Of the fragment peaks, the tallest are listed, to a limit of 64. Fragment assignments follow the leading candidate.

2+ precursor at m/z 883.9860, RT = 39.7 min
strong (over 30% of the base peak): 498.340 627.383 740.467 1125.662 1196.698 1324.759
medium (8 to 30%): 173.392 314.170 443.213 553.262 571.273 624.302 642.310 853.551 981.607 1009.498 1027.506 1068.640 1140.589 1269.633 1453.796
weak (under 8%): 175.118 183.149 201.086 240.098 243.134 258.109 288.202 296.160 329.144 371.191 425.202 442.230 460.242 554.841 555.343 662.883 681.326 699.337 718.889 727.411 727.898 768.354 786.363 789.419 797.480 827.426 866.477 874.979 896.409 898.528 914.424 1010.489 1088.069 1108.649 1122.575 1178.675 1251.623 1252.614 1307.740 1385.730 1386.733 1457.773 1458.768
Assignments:
175.118 y1
288.202 y2
498.340 y4
627.383 y5
740.467 y6
853.551 y7
981.607 y8
1068.640 y9
1125.662 y10
1196.698 y11
1324.759 y12
662.883 y12^2
1453.796 y13
727.411 y13^2
201.086 b2
314.170 b3
443.213 b4
571.273 b5
642.310 b6
699.337 b7
786.363 b8
914.424 b9
1027.506 b10
1140.589 b11
1269.633 b12
1307.740 y12-NH3
718.889 y13-NH3^2
296.160 b3-H2O
425.202 b4-H2O
553.262 b5-H2O
624.302 b6-H2O
681.326 b7-H2O
768.354 b8-H2O
896.409 b9-H2O
1009.498 b10-H2O
1010.489 b10-NH3
1122.575 b11-H2O
1251.623 b12-H2O
1252.614 b12-NH3
874.979 p-H2O^2
240.098 int(EQ-H2O)
243.134 int(LE)
258.109 int(EQ)
329.144 int(EQA)
371.191 int(LEQ)
442.230 int(ALEQ)
Top candidate: EALEQAGSQLLEPILR
Confidence: 99%
PTMs: none | Formula: C77H131N21O26 | Theoretical neutral mass: 1765.9574 Da | Observed mass: 1765.957 Da | Residues the ladder does not order: E1-A2, P13-I14

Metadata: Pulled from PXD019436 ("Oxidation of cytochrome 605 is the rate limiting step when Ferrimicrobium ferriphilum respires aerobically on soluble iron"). The specimen is from Ferrimicrobium acidiphilum DSM 19497. The sample: run type: fraction series; strain: DSM 19497; material: cells; fraction: basic reverse phase fraction 11. Proteins were digested with trypsin. The peptide ions were fragmented by HCD; the mass spectrometer was Orbitrap Fusion.